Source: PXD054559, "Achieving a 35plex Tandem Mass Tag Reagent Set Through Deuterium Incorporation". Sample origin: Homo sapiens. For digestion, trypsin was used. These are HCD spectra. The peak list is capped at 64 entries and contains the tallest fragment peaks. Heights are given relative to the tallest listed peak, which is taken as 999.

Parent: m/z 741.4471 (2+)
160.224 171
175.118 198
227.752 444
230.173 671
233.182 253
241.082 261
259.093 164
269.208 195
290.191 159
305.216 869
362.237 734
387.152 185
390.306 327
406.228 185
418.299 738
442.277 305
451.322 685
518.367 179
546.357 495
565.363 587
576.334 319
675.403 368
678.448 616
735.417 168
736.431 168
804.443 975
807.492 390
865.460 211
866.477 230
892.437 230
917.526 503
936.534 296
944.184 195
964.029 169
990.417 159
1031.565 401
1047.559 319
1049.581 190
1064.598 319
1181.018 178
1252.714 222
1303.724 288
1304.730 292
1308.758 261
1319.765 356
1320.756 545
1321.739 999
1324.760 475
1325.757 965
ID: [+304.2071]-LQEELNK[+304.2071], weak / [+304.2071]-IQEELNK[+304.2071], weak
I/L variants: identical fragment masses.
Matched peaks under the best match: 804.443 b4, 305.216 cleaved tag, 418.299 b1, 451.322 y1, 678.448 y3, 565.363 y2, 917.526 b5, 546.357 b2, 1031.565 b6, 807.492 y4, 675.403 b3, 390.306 a1, 1047.559 y6-NH3, 1064.598 y6, 936.534 y5, 387.152 internal QEE, 518.367 a2